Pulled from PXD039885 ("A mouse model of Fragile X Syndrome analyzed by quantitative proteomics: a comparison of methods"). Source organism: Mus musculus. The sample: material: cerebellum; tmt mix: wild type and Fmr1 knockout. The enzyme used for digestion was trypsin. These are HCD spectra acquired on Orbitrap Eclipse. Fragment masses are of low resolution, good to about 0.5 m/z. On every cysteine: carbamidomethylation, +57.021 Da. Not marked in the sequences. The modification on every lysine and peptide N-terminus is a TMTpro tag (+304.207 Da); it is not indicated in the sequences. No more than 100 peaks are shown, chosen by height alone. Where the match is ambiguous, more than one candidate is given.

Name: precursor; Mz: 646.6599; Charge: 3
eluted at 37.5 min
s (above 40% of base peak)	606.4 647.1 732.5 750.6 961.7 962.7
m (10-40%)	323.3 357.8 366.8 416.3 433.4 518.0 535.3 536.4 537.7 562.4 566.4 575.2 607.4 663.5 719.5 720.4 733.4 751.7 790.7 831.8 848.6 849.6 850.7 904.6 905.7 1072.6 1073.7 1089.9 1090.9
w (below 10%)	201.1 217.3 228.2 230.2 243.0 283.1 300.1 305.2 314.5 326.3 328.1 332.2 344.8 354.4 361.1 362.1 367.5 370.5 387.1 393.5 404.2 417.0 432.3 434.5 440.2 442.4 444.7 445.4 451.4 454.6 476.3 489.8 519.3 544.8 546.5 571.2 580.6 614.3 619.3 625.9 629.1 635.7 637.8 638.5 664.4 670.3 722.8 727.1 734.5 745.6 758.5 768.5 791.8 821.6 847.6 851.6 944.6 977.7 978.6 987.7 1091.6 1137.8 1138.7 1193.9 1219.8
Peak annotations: 404.2 (y(3) +NDR), 535.3 (y(4) +M), 606.4 (y(5) +A), 719.5 (y(6) +L), 847.6 (y(8) +GA), 904.6 (y(9) +G), 961.7 (y(10) +G), 638.5 (y(13)(2+) +SVQ), 433.4 (b(1) +Q), 562.4 (b(2) +E), 663.5 (b(3) +T), 750.6 (b(4) +S), 849.6 (b(5) +V), 977.7 (b(6) +Q), 518.0 (b(7)(2+) +G), 546.5 (b(8)(2+) +G), 575.2 (b(9)(2+) +G), 1219.8 (b(10) +A), 1072.6 (y(11)-17), 732.5 (b(4)-18), 537.7 (b(8)-18(2+)), 821.6 (a(5)), 434.5 (b(1) iso1), 607.4 (y(5) iso1), 664.4 (b(3) iso1), 720.4 (y(6) iso1), 733.4 (b(4)-18 iso1), 751.7 (b(4) iso1), 850.7 (b(5) iso1), 905.7 (y(9) iso1), 962.7 (y(10) iso1), 978.6 (b(6) iso1), 1073.7 (y(11)-17 iso1)
Rank 1: QETSVQGGGALAMNDR
Match confidence: confident
Mods: only the fixed ones
Molecular formula: C72[13C]7H133N23[15N]2O29S
Calculated mass: 1936.9597 Da
Cleavages seen: 13 of 15
Protein: Inner nuclear membrane protein Man1 (Lemd3, Q9WU40)
Organism: Mus musculus
Observed mass: 1936.958 Da
Residues the ladder does not order: N14-R16